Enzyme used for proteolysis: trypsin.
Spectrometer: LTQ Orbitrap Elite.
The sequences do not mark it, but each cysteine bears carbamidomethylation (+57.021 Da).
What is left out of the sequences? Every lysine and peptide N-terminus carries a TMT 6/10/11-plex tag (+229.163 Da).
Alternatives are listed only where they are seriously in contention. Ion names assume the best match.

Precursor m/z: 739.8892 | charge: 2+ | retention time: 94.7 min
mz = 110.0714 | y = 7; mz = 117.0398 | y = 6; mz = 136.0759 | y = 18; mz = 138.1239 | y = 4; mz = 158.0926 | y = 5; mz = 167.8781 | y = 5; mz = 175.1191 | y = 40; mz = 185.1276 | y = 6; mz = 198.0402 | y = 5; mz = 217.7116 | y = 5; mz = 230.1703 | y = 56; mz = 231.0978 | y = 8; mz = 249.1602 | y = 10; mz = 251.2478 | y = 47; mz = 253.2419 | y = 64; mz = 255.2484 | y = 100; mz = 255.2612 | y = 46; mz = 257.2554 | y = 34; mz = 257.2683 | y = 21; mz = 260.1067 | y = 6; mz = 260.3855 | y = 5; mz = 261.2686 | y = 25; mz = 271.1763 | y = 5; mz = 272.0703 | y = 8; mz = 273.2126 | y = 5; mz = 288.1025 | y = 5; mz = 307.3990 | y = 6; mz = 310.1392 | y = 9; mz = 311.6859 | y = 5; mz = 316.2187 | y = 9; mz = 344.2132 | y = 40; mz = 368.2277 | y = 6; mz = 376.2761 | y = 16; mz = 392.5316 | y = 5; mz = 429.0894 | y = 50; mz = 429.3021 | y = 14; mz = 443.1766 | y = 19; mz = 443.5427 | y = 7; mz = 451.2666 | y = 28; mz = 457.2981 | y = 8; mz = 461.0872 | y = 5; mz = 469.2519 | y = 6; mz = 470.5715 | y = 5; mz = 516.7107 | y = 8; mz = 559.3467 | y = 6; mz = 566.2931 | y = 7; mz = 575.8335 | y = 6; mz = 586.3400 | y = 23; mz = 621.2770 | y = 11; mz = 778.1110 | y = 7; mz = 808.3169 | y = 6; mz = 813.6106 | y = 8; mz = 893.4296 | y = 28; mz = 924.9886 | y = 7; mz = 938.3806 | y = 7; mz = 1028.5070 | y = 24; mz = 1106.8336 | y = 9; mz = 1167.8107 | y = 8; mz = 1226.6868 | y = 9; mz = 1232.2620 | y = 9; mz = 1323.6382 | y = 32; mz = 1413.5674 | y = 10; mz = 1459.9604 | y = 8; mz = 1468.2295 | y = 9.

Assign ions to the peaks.
ion	m/z
imm. Y	136.0759
y1-NH3	158.0926
y1	175.1191
cleaved tag	230.1703
y2-NH3	271.1763
a1	316.2187
b1	344.2132
a2	429.3021
internal PTED	443.1766
y3	451.2666
b2	457.2981
y4	566.2931
b3	586.3400
y7	893.4296
b7	1028.5070

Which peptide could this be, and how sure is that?
NIEPTEDYIR
How sure: 0.99

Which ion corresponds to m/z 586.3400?
At m/z 586.3400 the ion is b3, which denotes the first 3 residues (NIE), charge 1+.

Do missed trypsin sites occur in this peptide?
There are none.

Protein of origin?
Na(+)/H(+) exchange regulatory cofactor NHE-RF (A0A3Q2GJW4), residues 249 to 258.